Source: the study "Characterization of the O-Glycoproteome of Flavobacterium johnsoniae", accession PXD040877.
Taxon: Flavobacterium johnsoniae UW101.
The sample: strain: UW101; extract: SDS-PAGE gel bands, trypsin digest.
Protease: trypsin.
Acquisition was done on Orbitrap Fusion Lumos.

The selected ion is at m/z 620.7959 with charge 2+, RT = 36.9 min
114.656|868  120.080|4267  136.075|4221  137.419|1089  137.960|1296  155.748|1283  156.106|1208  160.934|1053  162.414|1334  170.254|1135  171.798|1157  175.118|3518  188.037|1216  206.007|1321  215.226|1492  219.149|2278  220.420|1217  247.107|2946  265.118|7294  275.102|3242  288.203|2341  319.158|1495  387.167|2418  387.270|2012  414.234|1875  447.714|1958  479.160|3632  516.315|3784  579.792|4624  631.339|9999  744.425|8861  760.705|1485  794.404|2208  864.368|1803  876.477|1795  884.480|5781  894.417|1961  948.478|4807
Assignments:
* 175.118 = y1 +R
* 288.203 = y2 +L
* 387.270 = y3 +V
* 516.315 = y4 +E
* 631.339 = y5 +D
* 744.425 = y6 +I
* 948.478 = y8 +GM(+15.99)
* 884.480 = y8-64
* 275.102 = b2-18
* 479.160 = b4-18
* 265.118 = a2
* 136.075 = imm Y
Proposed sequence: EYGM(+15.99)IDEVLR - 0.99
Modified residues: oxidation on M4
Calculated monoisotopic mass: 1239.5805 Da
Matched intensity: 56%
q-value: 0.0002
Source protein: ATP-dependent Clp protease proteolytic subunit (clpP, A5FJ87)
Protein positions: 213-222
Order not fixed by the main ion series: E1-Y2, G3-M4